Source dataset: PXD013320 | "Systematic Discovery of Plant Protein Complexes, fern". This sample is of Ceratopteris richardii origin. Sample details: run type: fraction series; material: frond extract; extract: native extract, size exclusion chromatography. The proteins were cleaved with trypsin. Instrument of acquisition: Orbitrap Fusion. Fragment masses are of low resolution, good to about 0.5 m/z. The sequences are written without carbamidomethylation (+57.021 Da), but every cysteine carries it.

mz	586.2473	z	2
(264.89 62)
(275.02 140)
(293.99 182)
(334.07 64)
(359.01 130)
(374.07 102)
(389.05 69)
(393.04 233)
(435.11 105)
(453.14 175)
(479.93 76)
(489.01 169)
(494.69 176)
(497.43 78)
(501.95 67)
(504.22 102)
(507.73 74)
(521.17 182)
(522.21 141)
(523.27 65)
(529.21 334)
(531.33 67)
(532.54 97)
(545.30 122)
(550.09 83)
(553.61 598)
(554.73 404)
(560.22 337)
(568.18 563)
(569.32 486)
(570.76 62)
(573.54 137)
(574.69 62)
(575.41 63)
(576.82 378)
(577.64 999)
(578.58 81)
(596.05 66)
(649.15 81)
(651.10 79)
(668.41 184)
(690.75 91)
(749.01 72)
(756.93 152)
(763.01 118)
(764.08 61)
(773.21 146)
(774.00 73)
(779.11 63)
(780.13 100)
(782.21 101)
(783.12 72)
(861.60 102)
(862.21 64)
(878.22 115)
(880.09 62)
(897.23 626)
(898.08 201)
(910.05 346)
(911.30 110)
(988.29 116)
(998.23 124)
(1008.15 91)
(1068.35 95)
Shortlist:
1. NCDNFQVM[+15.9949]K [near certain, 99%]
Modified residues: oxidation on M8; Calculated monoisotopic mass: 1170.4798 Da; Error: +0.2 ppm; Share of listed intensity explained: 28%; Cleavages seen: 7 of 8; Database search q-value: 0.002; Measured neutral mass: 1170.480 Da
Peaks accounted for:
(264.89 62) n/a
(275.02 140) b2
(293.99 182) y2
(334.07 64) n/a
(359.01 130) n/a
(374.07 102) n/a
(389.05 69) n/a
(393.04 233) y3
(435.11 105) n/a
(453.14 175) n/a
(479.93 76) n/a
(489.01 169) n/a
(494.69 176) n/a
(497.43 78) n/a
(501.95 67) n/a
(504.22 102) b4 or y4-NH3
(507.73 74) n/a
(521.17 182) y4
(522.21 141) n/a
(523.27 65) n/a
(529.21 334) y8²⁺
(531.33 67) n/a
(532.54 97) n/a
(545.30 122) n/a
(550.09 83) n/a
(553.61 598) n/a
(554.73 404) n/a
(560.22 337) n/a
(568.18 563) n/a
(569.32 486) n/a
(570.76 62) n/a
(573.54 137) n/a
(574.69 62) n/a
(575.41 63) n/a
(576.82 378) prec-H2O²⁺
(577.64 999) n/a
(578.58 81) n/a
(596.05 66) n/a
(649.15 81) n/a
(651.10 79) b5
(668.41 184) y5
(690.75 91) n/a
(749.01 72) n/a
(756.93 152) n/a
(763.01 118) n/a
(764.08 61) n/a
(773.21 146) n/a
(774.00 73) n/a
(779.11 63) b6
(780.13 100) n/a
(782.21 101) y6
(783.12 72) n/a
(861.60 102) n/a
(862.21 64) n/a
(878.22 115) b7
(880.09 62) n/a
(897.23 626) y7
(898.08 201) y7 13C
(910.05 346) n/a
(911.30 110) n/a
(988.29 116) n/a
(998.23 124) n/a
(1008.15 91) b8-NH3
(1068.35 95) n/a